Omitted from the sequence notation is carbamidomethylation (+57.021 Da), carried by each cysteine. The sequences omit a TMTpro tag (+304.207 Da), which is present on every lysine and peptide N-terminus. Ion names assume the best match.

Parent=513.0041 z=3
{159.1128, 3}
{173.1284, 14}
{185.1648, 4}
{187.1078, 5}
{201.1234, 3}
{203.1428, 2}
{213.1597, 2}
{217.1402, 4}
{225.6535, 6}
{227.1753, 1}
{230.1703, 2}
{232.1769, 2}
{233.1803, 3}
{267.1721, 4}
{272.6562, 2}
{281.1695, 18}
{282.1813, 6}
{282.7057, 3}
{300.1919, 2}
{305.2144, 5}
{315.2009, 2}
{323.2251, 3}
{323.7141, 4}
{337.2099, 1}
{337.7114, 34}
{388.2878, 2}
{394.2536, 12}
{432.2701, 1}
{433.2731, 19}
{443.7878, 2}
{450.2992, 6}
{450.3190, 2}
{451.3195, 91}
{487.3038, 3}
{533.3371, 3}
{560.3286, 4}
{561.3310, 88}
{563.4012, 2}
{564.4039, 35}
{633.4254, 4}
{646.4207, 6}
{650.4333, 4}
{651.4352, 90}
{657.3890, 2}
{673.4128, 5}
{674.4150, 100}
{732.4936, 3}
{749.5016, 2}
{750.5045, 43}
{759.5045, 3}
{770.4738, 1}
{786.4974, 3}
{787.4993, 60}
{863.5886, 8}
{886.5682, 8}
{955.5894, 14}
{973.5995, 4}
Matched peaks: y1 (451.3195), y2 (564.4039), y2++ (282.7057), y3 (651.4352), y4 (750.5045), y5 (863.5886), b1 (433.2731), b2 (561.3310), b3 (674.4150), b4 (787.4993), b5 (886.5682), b6 (973.5995), y3-H2O (633.4254), y4-H2O (732.4936), b3-NH3 (657.3890), b4-NH3 (770.4738), b6-H2O (955.5894), a2 (533.3371), a3 (646.4207), a4 (759.5045), int VS-CO (159.1128), int SL-CO (173.1284), int LV-CO (185.1648), int VS (187.1078), int SL (201.1234), int LV (213.1597), int LL (227.1753), int LVS-H2O (282.1813), int LVS (300.1919), tag ion (305.2144)
Proposed sequence: QQLLVSLK, 0.99
Formula: C58[13C]14H127N13[15N]4O18
Calculated monoisotopic mass: 1535.9896 Da
Bond coverage: 7 of 7
Precursor neutral mass: 1535.990 Da
Order taken from the database: none

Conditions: Sample from Mus musculus. Digestion was done with trypsin. Acquired with HCD fragmentation.